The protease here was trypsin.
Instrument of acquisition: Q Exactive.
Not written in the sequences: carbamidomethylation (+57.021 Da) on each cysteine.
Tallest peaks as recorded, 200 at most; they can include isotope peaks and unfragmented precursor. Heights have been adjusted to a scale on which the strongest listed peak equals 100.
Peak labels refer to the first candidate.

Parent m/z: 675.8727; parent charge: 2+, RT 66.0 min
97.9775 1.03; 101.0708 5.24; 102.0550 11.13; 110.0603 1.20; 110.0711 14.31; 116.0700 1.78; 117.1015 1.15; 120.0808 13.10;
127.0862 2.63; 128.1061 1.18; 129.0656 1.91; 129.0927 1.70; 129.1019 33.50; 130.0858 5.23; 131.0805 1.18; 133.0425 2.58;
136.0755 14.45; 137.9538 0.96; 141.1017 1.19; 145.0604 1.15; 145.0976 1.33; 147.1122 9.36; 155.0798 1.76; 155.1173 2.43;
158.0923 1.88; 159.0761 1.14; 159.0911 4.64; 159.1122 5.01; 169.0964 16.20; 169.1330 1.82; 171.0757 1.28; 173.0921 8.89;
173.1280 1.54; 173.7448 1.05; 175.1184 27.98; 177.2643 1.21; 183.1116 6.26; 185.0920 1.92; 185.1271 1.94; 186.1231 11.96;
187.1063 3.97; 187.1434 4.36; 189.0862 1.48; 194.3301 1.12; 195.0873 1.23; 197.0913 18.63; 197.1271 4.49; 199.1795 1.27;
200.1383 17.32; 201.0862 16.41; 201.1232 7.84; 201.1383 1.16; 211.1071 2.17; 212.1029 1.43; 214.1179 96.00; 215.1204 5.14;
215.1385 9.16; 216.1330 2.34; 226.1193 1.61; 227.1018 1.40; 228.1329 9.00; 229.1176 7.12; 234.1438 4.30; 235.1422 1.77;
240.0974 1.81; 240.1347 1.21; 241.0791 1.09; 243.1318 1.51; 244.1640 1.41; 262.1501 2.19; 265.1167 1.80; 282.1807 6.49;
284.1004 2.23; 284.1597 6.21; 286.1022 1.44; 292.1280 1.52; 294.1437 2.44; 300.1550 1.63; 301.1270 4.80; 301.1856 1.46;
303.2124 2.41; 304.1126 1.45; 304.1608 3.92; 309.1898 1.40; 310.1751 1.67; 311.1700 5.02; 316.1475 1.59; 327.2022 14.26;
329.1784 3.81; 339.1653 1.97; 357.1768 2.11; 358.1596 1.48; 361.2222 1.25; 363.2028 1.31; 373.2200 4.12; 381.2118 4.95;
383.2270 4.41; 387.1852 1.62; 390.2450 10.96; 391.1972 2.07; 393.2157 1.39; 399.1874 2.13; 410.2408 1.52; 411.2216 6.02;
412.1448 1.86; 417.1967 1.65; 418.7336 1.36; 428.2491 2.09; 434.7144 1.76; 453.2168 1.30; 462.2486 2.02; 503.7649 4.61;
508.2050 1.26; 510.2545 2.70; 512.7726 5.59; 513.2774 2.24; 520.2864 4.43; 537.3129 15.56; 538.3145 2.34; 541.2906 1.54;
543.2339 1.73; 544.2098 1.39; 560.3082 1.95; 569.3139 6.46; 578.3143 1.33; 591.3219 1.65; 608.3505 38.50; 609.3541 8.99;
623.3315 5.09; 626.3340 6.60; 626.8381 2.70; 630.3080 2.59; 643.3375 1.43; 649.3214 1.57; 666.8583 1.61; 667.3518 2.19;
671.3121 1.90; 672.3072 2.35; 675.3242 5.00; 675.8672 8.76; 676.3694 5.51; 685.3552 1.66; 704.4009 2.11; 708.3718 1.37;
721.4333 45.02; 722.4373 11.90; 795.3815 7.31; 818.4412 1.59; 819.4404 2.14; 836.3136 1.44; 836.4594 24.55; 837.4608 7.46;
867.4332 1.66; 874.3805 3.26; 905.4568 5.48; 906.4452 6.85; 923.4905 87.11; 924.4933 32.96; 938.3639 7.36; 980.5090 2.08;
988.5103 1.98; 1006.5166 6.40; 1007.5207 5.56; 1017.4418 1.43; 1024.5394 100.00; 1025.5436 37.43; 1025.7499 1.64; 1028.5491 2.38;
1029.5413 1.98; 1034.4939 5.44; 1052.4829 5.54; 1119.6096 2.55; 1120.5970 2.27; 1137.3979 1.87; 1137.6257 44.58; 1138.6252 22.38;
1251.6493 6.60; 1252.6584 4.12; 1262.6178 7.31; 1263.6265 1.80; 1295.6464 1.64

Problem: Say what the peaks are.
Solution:
mz,ion
1024.54,y9
214.12,b2
923.49,y8
721.43,y6
1137.63,y10
608.35,y5
1025.54,y9 M+1
924.49,y8 M+1
175.12,y1
836.46,y7
1138.63,y10 M+1
197.09,b2-NH3
200.14,internal NL-CO
537.31,y4
327.20,b3
120.08,imm. F
186.12,a2
722.44,y6 M+1
390.25,y3
215.14,internal LT
228.13,internal NL
609.35,y5 M+1
675.87,p(2+)
201.12,internal DI-CO
837.46,y7 M+1
229.12,internal DI
626.33,y11(2+)
569.31,y10(2+)
411.22,b4-NH3
512.77,y9(2+)
676.37,p(2+) M+1
215.12,b2 M+1
311.17,internal NLT-H2O
503.76,y9-H2O(2+)
197.13,internal LT-H2O
520.29,y4-NH3
187.14,internal LT-CO
373.22,y3-NH3
329.18,internal NLT
626.84,y11(2+) M+1
630.31,b6
1119.61,y10-H2O
303.21,y2
538.31,y4 M+1
216.13,internal SK
1120.60,y10-NH3
513.28,y9(2+) M+1
667.35,p-NH3(2+)
819.44,y7-NH3
704.40,y6-NH3
428.25,b4
462.25,y8(2+)
560.31,y10-H2O(2+)
185.13,internal IA
158.09,y1-NH3
310.18,b3-NH3
417.20,internal LTSD
591.32,y5-NH3
300.16,internal DIA
387.19,internal SDIA
666.86,p-H2O(2+)
316.15,internal SDI
410.24,b4-H2O
189.09,internal TS
304.11,internal TSD
286.10,internal TSD-H2O
309.19,b3-H2O
418.73,y7(2+)
363.20,internal FSK
171.08,internal TS-H2O
361.22,y6(2+)

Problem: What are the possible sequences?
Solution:
  VNLTSDIAFSKR (confidence 99%)